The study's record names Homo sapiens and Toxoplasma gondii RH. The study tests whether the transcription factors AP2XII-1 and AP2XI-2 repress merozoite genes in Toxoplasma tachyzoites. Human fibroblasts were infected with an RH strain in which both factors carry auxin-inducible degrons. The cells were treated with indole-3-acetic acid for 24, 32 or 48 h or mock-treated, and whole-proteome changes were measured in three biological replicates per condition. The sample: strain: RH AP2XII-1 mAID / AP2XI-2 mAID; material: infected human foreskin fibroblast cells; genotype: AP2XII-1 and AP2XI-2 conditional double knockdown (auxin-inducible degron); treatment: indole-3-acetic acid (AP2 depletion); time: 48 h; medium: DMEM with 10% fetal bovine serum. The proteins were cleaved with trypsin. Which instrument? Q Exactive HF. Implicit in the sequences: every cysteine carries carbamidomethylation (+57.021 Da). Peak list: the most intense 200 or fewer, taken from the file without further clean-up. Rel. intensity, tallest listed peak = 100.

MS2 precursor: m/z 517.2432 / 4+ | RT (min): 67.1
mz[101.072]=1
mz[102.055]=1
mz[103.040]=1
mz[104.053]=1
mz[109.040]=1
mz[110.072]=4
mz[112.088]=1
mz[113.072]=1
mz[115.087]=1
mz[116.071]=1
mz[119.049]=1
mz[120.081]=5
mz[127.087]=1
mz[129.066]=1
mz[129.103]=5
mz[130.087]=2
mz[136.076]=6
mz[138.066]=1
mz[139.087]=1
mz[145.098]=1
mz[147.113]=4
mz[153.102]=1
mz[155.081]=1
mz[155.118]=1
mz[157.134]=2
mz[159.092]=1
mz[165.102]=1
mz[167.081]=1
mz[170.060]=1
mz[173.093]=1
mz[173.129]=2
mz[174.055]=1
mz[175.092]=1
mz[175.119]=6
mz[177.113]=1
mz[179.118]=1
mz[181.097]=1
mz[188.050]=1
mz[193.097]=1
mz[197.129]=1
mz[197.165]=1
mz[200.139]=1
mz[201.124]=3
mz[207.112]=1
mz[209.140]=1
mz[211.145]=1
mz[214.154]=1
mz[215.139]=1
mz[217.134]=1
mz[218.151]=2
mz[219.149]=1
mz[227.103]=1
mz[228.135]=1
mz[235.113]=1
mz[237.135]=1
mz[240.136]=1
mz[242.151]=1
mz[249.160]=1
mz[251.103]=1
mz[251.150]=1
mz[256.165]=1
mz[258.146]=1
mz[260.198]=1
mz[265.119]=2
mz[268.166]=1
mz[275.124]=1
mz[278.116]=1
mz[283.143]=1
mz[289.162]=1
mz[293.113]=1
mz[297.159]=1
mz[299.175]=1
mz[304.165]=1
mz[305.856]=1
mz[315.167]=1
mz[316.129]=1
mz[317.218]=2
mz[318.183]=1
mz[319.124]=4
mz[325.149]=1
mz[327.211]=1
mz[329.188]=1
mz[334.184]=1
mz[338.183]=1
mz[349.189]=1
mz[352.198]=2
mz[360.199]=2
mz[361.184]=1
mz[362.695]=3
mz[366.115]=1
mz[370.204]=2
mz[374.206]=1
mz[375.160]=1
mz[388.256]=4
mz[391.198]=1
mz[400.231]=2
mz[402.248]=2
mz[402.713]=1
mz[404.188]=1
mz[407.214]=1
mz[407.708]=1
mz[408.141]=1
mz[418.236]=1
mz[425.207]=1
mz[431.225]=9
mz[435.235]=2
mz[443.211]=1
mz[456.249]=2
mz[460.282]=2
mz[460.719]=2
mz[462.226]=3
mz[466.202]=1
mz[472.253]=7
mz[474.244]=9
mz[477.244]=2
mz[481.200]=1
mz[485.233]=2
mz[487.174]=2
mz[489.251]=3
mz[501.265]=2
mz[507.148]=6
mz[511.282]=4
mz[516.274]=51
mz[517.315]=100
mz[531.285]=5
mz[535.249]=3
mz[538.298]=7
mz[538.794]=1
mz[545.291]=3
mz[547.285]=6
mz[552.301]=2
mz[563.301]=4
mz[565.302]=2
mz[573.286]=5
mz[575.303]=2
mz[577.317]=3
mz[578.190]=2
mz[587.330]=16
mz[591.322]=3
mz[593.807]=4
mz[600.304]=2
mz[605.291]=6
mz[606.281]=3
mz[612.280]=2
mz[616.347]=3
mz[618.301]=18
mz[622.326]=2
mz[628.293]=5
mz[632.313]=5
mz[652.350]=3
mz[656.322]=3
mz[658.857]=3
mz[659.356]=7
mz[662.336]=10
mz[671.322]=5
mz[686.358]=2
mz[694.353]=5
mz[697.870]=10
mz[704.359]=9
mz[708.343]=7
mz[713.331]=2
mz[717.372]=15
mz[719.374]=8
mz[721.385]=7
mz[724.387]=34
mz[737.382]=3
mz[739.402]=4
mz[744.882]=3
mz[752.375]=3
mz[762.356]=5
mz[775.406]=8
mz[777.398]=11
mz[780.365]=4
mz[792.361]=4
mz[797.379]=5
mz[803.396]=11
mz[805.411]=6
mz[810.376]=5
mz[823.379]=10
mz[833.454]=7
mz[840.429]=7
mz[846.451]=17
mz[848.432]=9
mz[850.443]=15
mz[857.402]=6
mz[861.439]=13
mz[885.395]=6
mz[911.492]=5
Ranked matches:
1) CWCAGQVETLHHLNAGGR (confidence 99%)
Formula: C86H132N30O26S2 | Calculated monoisotopic mass: 2064.9370 Da | Error: +3.2 ppm | Matched intensity: 18% | Cleavages seen: 12 of 17 | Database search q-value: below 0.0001 | Organism: Toxoplasma gondii | Precursor neutral mass: 2064.944 Da
Fragment ions:
175.119 y1
289.162 y3
360.199 y4
474.244 y5
587.330 y6
724.387 y7
362.695 y7²⁺
861.439 y8
431.225 y8²⁺
538.298 y10²⁺
652.350 y12²⁺
435.235 y12³⁺
744.882 y14²⁺
507.148 b3
578.190 b4
612.280 b16³⁺
593.807 y11-H2O²⁺
319.124 a2
352.198 internal TLH
101.072 immonium Q
102.055 immonium E
110.072 immonium H
112.088 immonium R-NH3
159.092 immonium W